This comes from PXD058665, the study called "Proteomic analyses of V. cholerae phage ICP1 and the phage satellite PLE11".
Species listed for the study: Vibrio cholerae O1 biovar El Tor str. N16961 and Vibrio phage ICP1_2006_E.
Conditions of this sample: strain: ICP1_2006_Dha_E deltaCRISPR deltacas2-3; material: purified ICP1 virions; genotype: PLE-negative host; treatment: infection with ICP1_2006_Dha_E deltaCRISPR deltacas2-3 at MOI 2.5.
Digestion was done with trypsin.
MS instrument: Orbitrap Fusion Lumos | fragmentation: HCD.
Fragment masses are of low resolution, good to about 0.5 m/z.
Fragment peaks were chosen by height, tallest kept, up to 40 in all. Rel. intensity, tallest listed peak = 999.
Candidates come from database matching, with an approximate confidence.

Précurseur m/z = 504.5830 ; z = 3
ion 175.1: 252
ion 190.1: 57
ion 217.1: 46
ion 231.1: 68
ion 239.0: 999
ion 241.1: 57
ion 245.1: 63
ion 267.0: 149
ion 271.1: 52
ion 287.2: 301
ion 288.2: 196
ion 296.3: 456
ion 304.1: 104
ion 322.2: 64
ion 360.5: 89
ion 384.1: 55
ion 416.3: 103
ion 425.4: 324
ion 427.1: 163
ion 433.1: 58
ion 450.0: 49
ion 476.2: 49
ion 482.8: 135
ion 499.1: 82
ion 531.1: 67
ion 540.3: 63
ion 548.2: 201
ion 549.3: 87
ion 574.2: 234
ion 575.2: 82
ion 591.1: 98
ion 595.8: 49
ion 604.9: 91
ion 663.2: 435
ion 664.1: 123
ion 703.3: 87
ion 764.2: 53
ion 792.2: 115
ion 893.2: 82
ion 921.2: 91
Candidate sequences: {"FREDDEEFRLR": "very strong"}
Modified residues: none | Formula: C65H98N20O22 | Precursor mass error: +7.1 ppm | Backbone bonds with an ion: 7 of 10 | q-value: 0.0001 | From protein: Putative baseplate component (ORF73, F1D195) | Location: 264-274 | Order not shown by the fragments: F1-R2, F8-L10
Peak identities: 296.3 = y4^2+, 663.2 = b5, 425.4 = y6^2+, 287.2 = b2-17, 175.1 = y1, 574.2 = y4-17, 548.2 = b4, 427.1 = y3-17, 482.8 = y7^2+, 664.1 = b5 M+1, 792.2 = b6, 304.1 = b2, 416.3 = y6-18^2+ or b3-17, 591.1 = y4, 921.2 = b7, 604.9 = y9^2+, 360.5 = y5^2+ or y8^3+, 703.3 = y5-17, 549.3 = b4 M+1, 575.2 = y4-17 M+1, 322.2 = y7^3+, 540.3 = y8^2+, 433.1 = b3, 271.1 = y2-17, 595.8 = y9-18^2+, 217.1 = b3^2+